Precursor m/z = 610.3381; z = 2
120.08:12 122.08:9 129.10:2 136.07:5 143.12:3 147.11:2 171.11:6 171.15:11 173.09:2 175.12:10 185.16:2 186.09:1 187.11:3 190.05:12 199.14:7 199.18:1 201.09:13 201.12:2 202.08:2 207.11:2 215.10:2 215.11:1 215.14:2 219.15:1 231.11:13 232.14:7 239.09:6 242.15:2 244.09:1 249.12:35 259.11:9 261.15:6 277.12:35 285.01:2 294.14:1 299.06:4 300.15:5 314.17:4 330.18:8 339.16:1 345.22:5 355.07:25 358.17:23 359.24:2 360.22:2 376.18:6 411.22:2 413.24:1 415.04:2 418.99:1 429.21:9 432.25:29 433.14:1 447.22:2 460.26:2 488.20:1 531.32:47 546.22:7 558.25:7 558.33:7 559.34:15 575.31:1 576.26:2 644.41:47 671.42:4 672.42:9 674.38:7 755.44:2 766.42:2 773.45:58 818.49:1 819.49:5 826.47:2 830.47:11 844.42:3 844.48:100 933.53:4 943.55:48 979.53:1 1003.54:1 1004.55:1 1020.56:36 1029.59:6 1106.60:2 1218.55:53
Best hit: EFVAEIVSIGR
Certainty: almost certain
Mass error: +0.7 ppm | Share of listed intensity explained: 63% | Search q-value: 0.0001
Ion assignments:
175.12: y1
232.14: y2
345.22: y3
432.25: y4
531.32: y5
644.41: y6
773.45: y7
844.48: y8
943.55: y9
277.12: b2
376.18: b3
447.22: b4
576.26: b5
215.11: y2-NH3
755.44: y7-H2O
826.47: y8-H2O
259.11: b2-H2O
358.17: b3-H2O
429.21: b4-H2O
558.25: b5-H2O
249.12: a2
143.12: int. VA-CO
171.11: int. VA
173.09: int. AE-CO
187.11: int. VS
201.09: int. AE
201.12: int. SI
300.15: int. VAE
314.17: int. AEI
413.24: int. VAEI
120.08: Imm-F

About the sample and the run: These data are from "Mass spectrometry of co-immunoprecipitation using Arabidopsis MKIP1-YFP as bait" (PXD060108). Sample from Arabidopsis thaliana. Recorded for this sample: strain: Col-0; extract: anti-YFP co-immunoprecipitate. Cleavage enzyme: trypsin. Spectrometer: Q Exactive. Charge deconvolution was applied to those fragments whose charge was readable.